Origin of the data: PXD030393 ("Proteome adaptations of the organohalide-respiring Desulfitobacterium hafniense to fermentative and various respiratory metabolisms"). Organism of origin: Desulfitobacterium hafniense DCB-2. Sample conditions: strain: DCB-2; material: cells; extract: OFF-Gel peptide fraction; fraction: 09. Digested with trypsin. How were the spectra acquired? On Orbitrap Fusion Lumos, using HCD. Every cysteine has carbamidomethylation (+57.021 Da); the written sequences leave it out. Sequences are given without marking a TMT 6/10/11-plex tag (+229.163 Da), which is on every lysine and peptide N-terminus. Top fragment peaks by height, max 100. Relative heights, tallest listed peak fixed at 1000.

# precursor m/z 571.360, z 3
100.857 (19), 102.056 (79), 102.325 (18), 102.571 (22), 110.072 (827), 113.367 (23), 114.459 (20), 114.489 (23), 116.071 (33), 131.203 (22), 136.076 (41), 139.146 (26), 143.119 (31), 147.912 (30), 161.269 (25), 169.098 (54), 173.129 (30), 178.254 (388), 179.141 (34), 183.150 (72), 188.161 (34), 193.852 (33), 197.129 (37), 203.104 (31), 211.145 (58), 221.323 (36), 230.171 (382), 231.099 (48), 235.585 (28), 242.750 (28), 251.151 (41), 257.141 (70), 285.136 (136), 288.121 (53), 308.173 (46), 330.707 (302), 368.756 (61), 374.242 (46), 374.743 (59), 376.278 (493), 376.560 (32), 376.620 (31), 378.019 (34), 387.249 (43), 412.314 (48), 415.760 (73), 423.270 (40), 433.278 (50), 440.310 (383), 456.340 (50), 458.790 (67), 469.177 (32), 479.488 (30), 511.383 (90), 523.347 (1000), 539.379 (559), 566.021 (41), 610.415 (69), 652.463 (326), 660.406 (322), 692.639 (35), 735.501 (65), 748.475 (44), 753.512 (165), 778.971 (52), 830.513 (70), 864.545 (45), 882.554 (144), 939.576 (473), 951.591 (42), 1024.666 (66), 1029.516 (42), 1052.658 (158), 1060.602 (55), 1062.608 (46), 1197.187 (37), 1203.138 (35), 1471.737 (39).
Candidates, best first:
* PIVLTEGLHFK (prob. 99%)
PTMs: only the fixed ones
Molecular formula: C76[13C]8H136N16[15N]2O19
Explained intensity: 75%
Cleavages seen: 9 of 10
Protein match: Band 7 protein (Dhaf_0815, B8FWZ2)
Protein positions: 56-66
Order not fixed by the main ion series: P1-I2
Peak annotations: 102.056 (immonium E); 110.072 (immonium H); 203.104 (internal TE-CO); 230.171 (cleaved tag); 231.099 (internal TE); 251.151 (internal LH); 257.141 (internal HF-CO); 285.136 (internal HF); 288.121 (internal TEG); 308.173 (internal GLH); 330.707 (y3^2+); 376.278 (y1); 387.249 (y4^2+); 412.314 (a2); 415.760 (y5^2+); 440.310 (b2); 511.383 (a3); 523.347 (y2); 539.379 (b3); 652.463 (b4); 660.406 (y3); 735.501 (b5-H2O); 753.512 (b5); 830.513 (y5); 864.545 (b6-H2O); 882.554 (b6); 939.576 (b7); 1024.666 (a8); 1052.658 (b8); 1060.602 (y7)